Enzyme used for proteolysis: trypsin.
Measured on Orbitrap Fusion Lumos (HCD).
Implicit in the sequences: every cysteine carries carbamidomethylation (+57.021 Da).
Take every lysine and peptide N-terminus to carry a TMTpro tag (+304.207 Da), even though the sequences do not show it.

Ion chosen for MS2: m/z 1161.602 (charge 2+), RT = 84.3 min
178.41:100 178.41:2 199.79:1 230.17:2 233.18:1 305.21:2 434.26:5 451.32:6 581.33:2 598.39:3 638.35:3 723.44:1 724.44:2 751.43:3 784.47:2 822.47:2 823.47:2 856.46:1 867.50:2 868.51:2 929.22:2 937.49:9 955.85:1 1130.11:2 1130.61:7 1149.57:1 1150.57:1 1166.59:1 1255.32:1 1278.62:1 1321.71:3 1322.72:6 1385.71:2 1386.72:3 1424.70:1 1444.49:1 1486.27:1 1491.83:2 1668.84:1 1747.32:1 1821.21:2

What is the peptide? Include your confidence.
  EFGIADPDEIM[+15.9949]WFK - very high, 99%

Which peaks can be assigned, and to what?
451.32 (y1), 598.39 (y2), 784.47 (y3), 1385.71 (y8), 434.26 (b1), 581.33 (b2), 638.35 (b3), 751.43 (b4), 822.47 (b5), 937.49 (b6), 1149.57 (b8), 1278.62 (b9), 867.50 (y4-CH4SO), 1321.71 (y8-CH4SO), 723.44 (a4), 305.21 (cleaved tag), 823.47 (b5 M+1), 1150.57 (b8 M+1), 1386.72 (y8 M+1)

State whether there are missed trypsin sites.
Zero.

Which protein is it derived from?
Peroxisomal acyl-coenzyme A oxidase 1 (ACOX1, Q15067), residues 76 to 89.

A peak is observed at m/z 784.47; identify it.
The ion y3 gives the peak at m/z 784.47; it corresponds to the last 3 residues (WFK), charge 1+.